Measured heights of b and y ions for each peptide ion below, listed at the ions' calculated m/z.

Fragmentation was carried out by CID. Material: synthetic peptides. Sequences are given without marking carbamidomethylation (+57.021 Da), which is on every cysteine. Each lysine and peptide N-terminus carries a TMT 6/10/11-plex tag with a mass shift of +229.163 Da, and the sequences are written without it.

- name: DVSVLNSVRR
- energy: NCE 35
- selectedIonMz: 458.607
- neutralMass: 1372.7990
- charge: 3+
	175.119 [333] [y1+]
	215.648 [42] [y3++]
	259.164 [42] [y4++]
	316.185 [83] [y5++]
	331.220 [83] [y2+]
	345.197 [166] [b1+]
	372.727 [125] [y6++]
	422.262 [83] [y7++]
	430.288 [416] [y3+]
	444.266 [416] [b2+]
	515.312 [458] [y9++]
	517.320 [125] [y4+]
	531.298 [250] [b3+]
	600.351 [999] [b9++]
	630.366 [541] [b4+]
	631.363 [291] [y5+]
	743.450 [166] [b5+]
	744.448 [83] [y6+]
END

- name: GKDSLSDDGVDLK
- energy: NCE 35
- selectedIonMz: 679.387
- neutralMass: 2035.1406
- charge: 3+
	376.276 [100] [y1+]
	380.742 [569] [y5++]
	423.758 [70] [b4++]
	480.300 [70] [b5++]
	489.360 [450] [y2+]
	523.816 [50] [b6++]
	581.329 [699] [b7++]
	604.387 [200] [y3+]
	639.343 [999] [y10++]
	667.354 [140] [b9++]
	703.455 [50] [y4+]
	716.888 [120] [b10++]
	759.477 [40] [b3+]
	760.477 [410] [y5+]
	774.401 [749] [b11++]
	830.943 [100] [b12++]
	846.509 [20] [b4+]
	875.504 [210] [y6+]
	990.531 [20] [y7+]
	1077.562 [40] [y8+]
	1190.647 [20] [y9+]
	1276.678 [20] [b8+]
	1277.679 [100] [y10+]
END

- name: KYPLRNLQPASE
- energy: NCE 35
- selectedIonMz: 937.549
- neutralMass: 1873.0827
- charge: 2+
	403.182 [100] [y4+]
	531.241 [10] [y5+]
	587.428 [210] [b1+]
	615.890 [80] [b6++]
	672.432 [180] [b7++]
	736.461 [999] [b8++]
	750.491 [130] [b2+]
	758.368 [10] [y7+]
	784.987 [140] [b9++]
	820.506 [330] [b10++]
	847.544 [20] [b3+]
	864.022 [240] [b11++]
	914.469 [90] [y8+]
	960.628 [40] [b4+]
	1027.553 [20] [y9+]
	1116.729 [40] [b5+]
	1124.606 [220] [y10+]
	1230.772 [20] [b6+]
	1287.669 [230] [y11+]
	1343.856 [70] [b7+]
	1471.915 [320] [b8+]
END

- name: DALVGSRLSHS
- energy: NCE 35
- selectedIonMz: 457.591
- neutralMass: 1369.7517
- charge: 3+
	243.109 [20] [y2+]
	330.141 [20] [y3+]
	343.683 [40] [y6++]
	345.197 [240] [b1+]
	372.193 [30] [y7++]
	416.234 [220] [b2+]
	421.728 [30] [y8++]
	443.225 [170] [y4+]
	464.774 [50] [b7++]
	478.270 [20] [y9++]
	513.788 [70] [y10++]
	521.316 [150] [b8++]
	529.318 [340] [b3+]
	564.832 [999] [b9++]
	599.326 [30] [y5+]
	628.387 [60] [b4+]
	633.362 [290] [b10++]
	685.408 [10] [b5+]
	686.358 [20] [y6+]
	743.379 [90] [y7+]
	842.448 [10] [y8+]
END

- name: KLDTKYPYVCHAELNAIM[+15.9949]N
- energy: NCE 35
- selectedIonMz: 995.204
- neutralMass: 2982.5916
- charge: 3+
	408.273 [222] [b3++]
	587.428 [111] [b1+]
	637.426 [166] [b5++]
	691.344 [55] [y6+]
	700.512 [55] [b2+]
	718.958 [444] [b6++]
	725.826 [55] [y12++]
	767.484 [111] [b7++]
	815.539 [721] [b3+]
	820.387 [55] [y7+]
	849.016 [333] [b8++]
	855.884 [111] [y14++]
	891.424 [111] [y8+]
	898.550 [666] [b9++]
	916.587 [55] [b4+]
	978.565 [222] [b10++]
	1028.483 [55] [y9+]
	1047.095 [444] [b11++]
	1082.613 [555] [b12++]
	1085.037 [277] [y16++]
	1147.135 [999] [b13++]
	1188.514 [111] [y10+]
	1199.093 [55] [y18++]
	1203.677 [666] [b14++]
	1260.698 [777] [b15++]
	1287.582 [55] [y11+]
	1296.217 [777] [b16++]
	1352.759 [832] [b17++]
END

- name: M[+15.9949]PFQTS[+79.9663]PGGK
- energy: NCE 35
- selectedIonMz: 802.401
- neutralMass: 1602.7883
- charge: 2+
	376.276 [40] [y1+]
	377.206 [110] [b1+]
	433.297 [40] [y2+]
	490.319 [20] [y3+]
	587.371 [669] [y4+]
	614.302 [80] [y9++]
	621.327 [20] [b3+]
	749.385 [50] [b4+]
	754.370 [999] [y5+]
	850.433 [20] [b5+]
	855.417 [210] [y6+]
	1130.544 [30] [y8+]
	1171.506 [20] [b8+]
	1227.597 [110] [y9+]
	1228.527 [60] [b9+]
END

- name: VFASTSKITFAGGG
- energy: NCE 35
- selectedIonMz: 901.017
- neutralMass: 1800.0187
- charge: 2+
	329.239 [110] [b1+]
	476.307 [130] [b2+]
	509.235 [10] [y6+]
	547.344 [110] [b3+]
	584.332 [50] [y10++]
	590.361 [300] [b7++]
	622.320 [20] [y7+]
	627.848 [60] [y11++]
	634.376 [60] [b4+]
	646.903 [340] [b8++]
	697.426 [549] [b9++]
	735.424 [70] [b5+]
	736.901 [20] [y13++]
	770.961 [649] [b10++]
	806.479 [999] [b11++]
	822.456 [70] [b6+]
	834.990 [290] [b12++]
	863.501 [310] [b13++]
	979.577 [60] [y8+]
	1066.609 [90] [y9+]
	1167.657 [60] [y10+]
	1179.714 [80] [b7+]
	1254.689 [140] [y11+]
	1292.798 [70] [b8+]
	1325.726 [110] [y12+]
	1393.846 [20] [b9+]
	1472.795 [190] [y13+]
END

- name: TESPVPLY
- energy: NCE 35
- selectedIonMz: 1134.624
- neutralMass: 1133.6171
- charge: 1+
	331.218 [20] [b1+]
	392.218 [30] [y3+]
	460.260 [150] [b2+]
	547.292 [220] [b3+]
	588.339 [10] [y5+]
	644.345 [60] [b4+]
	743.414 [999] [b5+]
	840.466 [60] [b6+]
	953.551 [480] [b7+]
END

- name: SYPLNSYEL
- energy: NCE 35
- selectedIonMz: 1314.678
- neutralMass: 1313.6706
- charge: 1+
	480.266 [260] [b2+]
	577.318 [30] [b3+]
	690.402 [180] [b4+]
	738.367 [10] [y6+]
	804.445 [340] [b5+]
	835.420 [250] [y7+]
	891.477 [300] [b6+]
	998.483 [200] [y8+]
	1054.541 [400] [b7+]
	1183.583 [999] [b8+]
END

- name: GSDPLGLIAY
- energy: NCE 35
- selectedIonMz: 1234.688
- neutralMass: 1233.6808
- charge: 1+
	374.224 [20] [b2+]
	489.251 [999] [b3+]
	586.303 [20] [b4+]
	699.387 [160] [b5+]
	746.445 [110] [y7+]
	756.409 [280] [b6+]
	869.493 [749] [b7+]
	982.577 [899] [b8+]
	1053.614 [799] [b9+]
END

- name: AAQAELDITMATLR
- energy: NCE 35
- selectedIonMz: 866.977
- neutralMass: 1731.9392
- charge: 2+
	301.207 [130] [b1+]
	372.244 [160] [b2+]
	389.251 [40] [y3+]
	460.288 [30] [y4+]
	500.303 [290] [b3+]
	571.340 [250] [b4+]
	591.328 [40] [y5+]
	692.376 [130] [y6+]
	700.383 [430] [b5+]
	716.877 [10] [y13++]
	805.460 [999] [y7+]
	813.467 [240] [b6+]
	920.487 [190] [y8+]
	928.494 [959] [b7+]
	1033.571 [270] [y9+]
	1041.578 [170] [b8+]
	1142.625 [120] [b9+]
	1162.614 [180] [y10+]
	1233.651 [290] [y11+]
	1273.666 [40] [b10+]
	1344.703 [150] [b11+]
	1361.709 [120] [y12+]
	1432.746 [250] [y13+]
	1445.751 [20] [b12+]
	1558.835 [40] [b13+]
END

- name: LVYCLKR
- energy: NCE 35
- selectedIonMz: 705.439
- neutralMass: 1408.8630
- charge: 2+
	343.254 [930] [b1+]
	403.249 [28] [y4++]
	442.323 [721] [b2+]
	484.781 [97] [y5++]
	532.377 [125] [y2+]
	534.315 [139] [y6++]
	605.386 [375] [b3+]
	618.383 [999] [b6++]
	645.461 [166] [y3+]
	765.417 [180] [b4+]
	805.492 [333] [y4+]
	878.501 [153] [b5+]
	968.555 [930] [y5+]
	1067.623 [985] [y6+]
	1235.759 [833] [b6+]
END

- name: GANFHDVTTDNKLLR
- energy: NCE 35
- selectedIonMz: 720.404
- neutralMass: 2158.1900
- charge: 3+
	287.192 [41] [b1+]
	288.203 [14] [y2+]
	358.229 [110] [b2+]
	378.703 [27] [b5++]
	379.776 [27] [y4++]
	436.217 [260] [b6++]
	436.798 [712] [y5++]
	472.272 [123] [b3+]
	485.751 [96] [b7++]
	494.311 [41] [y6++]
	536.275 [68] [b8++]
	544.835 [82] [y7++]
	595.359 [27] [y8++]
	619.340 [110] [b4+]
	644.312 [41] [b10++]
	644.893 [999] [y9++]
	701.333 [150] [b11++]
	702.406 [192] [y10++]
	756.399 [82] [b5+]
	758.545 [27] [y4+]
	770.936 [41] [y11++]
	844.470 [27] [y12++]
	871.426 [438] [b6+]
	872.588 [246] [y5+]
	879.962 [68] [b12++]
	901.492 [301] [y13++]
	936.504 [164] [b13++]
	970.494 [68] [b7+]
	987.615 [41] [y6+]
	993.046 [493] [b14++]
	1071.542 [27] [b8+]
	1088.662 [55] [y7+]
	1172.590 [14] [b9+]
	1189.710 [68] [y8+]
	1287.617 [205] [b10+]
	1288.779 [164] [y9+]
END